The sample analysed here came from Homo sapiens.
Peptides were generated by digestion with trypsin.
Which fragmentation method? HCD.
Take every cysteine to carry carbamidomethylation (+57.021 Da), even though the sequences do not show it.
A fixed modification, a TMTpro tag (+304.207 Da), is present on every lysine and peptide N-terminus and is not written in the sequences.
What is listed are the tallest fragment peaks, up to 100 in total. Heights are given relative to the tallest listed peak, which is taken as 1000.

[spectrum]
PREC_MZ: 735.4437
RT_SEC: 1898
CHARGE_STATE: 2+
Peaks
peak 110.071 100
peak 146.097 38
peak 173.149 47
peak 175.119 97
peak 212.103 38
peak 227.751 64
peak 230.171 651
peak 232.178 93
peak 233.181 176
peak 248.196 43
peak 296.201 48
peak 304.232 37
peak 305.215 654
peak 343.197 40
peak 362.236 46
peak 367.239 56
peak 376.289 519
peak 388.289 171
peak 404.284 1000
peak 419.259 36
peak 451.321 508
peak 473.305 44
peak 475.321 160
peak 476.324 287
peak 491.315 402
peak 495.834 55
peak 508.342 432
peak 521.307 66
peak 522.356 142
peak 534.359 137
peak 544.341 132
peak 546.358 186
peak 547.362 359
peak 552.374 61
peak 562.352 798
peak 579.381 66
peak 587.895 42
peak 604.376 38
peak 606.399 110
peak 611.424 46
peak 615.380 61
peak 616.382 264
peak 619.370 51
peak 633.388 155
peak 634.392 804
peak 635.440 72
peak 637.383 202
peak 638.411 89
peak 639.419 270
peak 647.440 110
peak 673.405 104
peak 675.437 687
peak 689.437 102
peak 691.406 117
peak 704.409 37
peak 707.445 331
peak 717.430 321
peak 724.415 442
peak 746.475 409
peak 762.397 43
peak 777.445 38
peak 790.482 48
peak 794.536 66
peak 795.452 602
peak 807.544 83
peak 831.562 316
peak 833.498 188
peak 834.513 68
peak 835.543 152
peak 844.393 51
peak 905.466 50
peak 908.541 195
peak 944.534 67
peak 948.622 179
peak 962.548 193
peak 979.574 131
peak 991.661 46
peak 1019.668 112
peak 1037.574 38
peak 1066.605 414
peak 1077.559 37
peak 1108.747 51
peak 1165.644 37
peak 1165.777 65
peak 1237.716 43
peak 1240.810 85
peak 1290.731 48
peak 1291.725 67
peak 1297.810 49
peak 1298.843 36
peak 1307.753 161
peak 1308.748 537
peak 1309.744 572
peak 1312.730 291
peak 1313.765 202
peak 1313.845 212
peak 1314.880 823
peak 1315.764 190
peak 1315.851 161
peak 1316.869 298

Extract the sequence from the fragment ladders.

Neutral precursor mass: 1468.873 Da, from m/z 735.4437 at charge 2+.

From a start of water plus a proton (19.018), the y ions read from the C-terminal end:
y1 451.321: +432.303 = K(+304.21)
y2 508.342: +57.021 = G
y3 637.383: +129.041 = E
y4 724.415: +87.032 = S
y5 795.452: +71.037 = A
y6 908.541: +113.089 = L/I
y7 979.574: +71.033 = A
y8 1066.605: +87.031 = S
Spacing between the final y ion and MH+: 403.28 = V with the terminal +304.21

b ions: N-terminus first, starting mass one proton (1.007):
b1 404.284: +403.277 = V with the terminal +304.21
b2 491.315: +87.031 = S
b3 562.352: +71.037 = A
b4 675.437: +113.085 = L/I
b5 746.475: +71.038 = A
b6 833.498: +87.023 = S
b7 962.548: +129.050 = E
What is left from the last b ion to MH+ less water: 489.32 = a gap that fits G + K(+304.21) (order open)

Peptide match VSAIASEGK; calc. mass 1468.875 Da. Caveat: nothing in these steps tells L from I.

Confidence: 0.99
Ions assigned: b1 at 404.284; b3 at 562.352; b4 at 675.437; intact tag at 305.215; y5 at 795.452; a1 at 376.289; y1 at 451.321; y4 at 724.415; y2 at 508.342; y8 at 1066.605; b5 at 746.475; b2 at 491.315; y3 at 637.383; y6 at 908.541; b7 at 962.548; b6 at 833.498; a3 at 534.359; b3-H2O at 544.341; y7 at 979.574; a4 at 647.440; b7-H2O at 944.534; y3-H2O at 619.370; b2-H2O at 473.305; int(SAIA) at 343.197; y5-H2O at 777.445